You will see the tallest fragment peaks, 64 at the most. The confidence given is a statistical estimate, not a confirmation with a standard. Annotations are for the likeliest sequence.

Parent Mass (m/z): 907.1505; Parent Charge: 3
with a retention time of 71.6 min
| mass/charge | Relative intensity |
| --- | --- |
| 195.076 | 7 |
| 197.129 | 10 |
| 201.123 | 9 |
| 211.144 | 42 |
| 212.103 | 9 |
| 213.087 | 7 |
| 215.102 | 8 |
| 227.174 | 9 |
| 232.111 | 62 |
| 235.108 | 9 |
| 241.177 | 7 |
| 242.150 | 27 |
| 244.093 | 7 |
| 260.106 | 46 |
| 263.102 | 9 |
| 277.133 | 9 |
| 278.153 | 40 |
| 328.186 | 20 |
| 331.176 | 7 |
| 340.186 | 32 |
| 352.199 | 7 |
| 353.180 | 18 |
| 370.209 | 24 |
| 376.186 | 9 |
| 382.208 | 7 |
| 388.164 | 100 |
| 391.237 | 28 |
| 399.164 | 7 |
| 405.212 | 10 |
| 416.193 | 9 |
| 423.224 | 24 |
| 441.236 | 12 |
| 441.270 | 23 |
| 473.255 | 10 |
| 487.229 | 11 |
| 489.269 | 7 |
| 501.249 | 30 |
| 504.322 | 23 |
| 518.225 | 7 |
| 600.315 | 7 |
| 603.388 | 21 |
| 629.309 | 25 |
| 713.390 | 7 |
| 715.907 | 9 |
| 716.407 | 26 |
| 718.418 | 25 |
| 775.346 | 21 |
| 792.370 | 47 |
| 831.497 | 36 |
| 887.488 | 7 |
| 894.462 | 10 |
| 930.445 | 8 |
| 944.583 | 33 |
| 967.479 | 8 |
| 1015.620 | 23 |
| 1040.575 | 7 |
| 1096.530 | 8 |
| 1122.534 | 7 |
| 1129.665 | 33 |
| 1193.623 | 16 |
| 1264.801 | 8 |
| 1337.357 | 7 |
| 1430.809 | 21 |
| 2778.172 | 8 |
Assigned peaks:
mz,ion
211.144,internal-PI
212.103,internal-GPG
215.102,internal-DV
227.174,internal-LI
232.111,a2
242.150,internal-QI
260.106,b2
278.153,y2
328.186,internal-IDV
340.186,internal-PIE
370.209,internal-QIQ
388.164,b3
391.237,y3
405.212,internal-IQY
416.193,internal-PGFN
441.236,internal-PIET
441.270,internal-LIDV
473.255,a4
487.229,internal-PGFNA
501.249,b4
504.322,y4
600.315,internal-PGFNAL
603.388,y5
629.309,b5
715.907,y13 2+
718.418,y6
775.346,b6-NH3
792.370,b6
831.497,y7
944.583,y8
1015.620,y9
1129.665,y10
1430.809,y13
Match: C(+57.02)VQIQYPIETGPGFNALIDVLLMK (confidence 99%)
Bonds covered: 15 of 23
Neutral mass: 2718.430 Da
Residues whose order the peaks leave open: C1-V2, P7-G11, P12-F14, M23-K24

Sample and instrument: Digestion was done with trypsin. Peptides were fragmented with HCD and the spectra were recorded on Q Exactive.